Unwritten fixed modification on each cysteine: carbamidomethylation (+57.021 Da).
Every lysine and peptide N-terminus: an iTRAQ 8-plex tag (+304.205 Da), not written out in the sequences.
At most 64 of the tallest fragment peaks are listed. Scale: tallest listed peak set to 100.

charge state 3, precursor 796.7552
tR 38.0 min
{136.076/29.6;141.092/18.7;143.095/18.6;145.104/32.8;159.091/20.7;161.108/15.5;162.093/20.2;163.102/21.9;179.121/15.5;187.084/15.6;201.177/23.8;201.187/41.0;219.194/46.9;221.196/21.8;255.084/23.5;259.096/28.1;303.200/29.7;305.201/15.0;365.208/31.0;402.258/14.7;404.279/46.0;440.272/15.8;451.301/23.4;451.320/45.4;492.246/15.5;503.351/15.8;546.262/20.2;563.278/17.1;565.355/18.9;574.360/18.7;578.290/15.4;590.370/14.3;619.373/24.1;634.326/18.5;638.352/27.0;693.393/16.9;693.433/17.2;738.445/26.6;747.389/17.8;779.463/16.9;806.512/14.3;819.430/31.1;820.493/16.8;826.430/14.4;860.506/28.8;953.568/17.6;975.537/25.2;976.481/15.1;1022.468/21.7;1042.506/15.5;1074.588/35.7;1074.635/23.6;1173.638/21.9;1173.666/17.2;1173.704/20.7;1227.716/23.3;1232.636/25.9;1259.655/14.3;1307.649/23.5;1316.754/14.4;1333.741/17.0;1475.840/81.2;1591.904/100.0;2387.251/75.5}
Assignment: SM[+15.9949]VPDDGWVQFLNQK [high, 90%]
PTMs: oxidation on M2 | Elemental formula: C93[13C]14H166N26[15N]2O31S | Monoisotopic mass: 2387.2405 Da | Precursor error: +1.4 ppm | Matched intensity: 12% | Cleavages seen: 7 of 14 | From protein: Sucrose-phosphatase (Ahy_A02g005746, A0A445E7P4) | Precursor neutral mass: 2387.244 Da
Peak labels: 159.091 -> immonium W; 451.320 -> y1; 638.352 -> b3; 693.433 -> y3; 806.512 -> y4; 953.568 -> y5; 1022.468 -> b7; 1307.649 -> b9

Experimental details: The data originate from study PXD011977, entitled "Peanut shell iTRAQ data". The sample under study is from Arachis hypogaea. The sample: run type: fraction series; material: shell; extract: high-pH reversed-phase peptide fraction; itraq channels: mixed treatment conditions. Protease: trypsin. The spectra were recorded on TripleTOF 5600.